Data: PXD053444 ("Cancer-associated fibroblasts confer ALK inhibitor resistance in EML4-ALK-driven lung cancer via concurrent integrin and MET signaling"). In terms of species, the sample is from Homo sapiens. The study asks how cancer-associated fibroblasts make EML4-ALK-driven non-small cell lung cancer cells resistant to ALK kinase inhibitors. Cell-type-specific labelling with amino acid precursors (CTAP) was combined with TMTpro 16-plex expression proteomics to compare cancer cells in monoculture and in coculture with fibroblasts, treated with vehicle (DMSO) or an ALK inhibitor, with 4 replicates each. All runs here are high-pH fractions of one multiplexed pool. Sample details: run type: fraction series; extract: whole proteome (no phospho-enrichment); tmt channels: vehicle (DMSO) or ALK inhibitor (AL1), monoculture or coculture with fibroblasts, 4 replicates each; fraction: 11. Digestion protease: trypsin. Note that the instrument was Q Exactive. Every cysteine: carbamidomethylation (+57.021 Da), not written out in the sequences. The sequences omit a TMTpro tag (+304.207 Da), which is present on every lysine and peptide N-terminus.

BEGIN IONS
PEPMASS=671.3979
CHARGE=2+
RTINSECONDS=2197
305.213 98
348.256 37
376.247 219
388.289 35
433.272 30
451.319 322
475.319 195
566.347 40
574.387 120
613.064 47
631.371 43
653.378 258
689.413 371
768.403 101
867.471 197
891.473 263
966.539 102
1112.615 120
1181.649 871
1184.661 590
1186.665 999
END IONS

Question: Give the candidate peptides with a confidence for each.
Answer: AVVDSDK
Certainty: confident, 99%
Other possibilities: none found

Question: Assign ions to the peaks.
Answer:
y1	451.319
y2	566.347
y3	653.378
y4	768.403
y5	867.471
y6	966.539
b1	376.247
b2	475.319
b3	574.387
b4	689.413
b6	891.473
a1	348.256
whole tag	305.213

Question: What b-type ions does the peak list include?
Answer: b1, b2, b3, b4 and b6.

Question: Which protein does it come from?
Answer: Probable ATP-dependent RNA helicase DDX46 (DDX46, Q7L014), residues 273 to 279.

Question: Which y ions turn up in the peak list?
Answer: y1, y2, y3, y4, y5 and y6.

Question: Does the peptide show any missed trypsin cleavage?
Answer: No, none.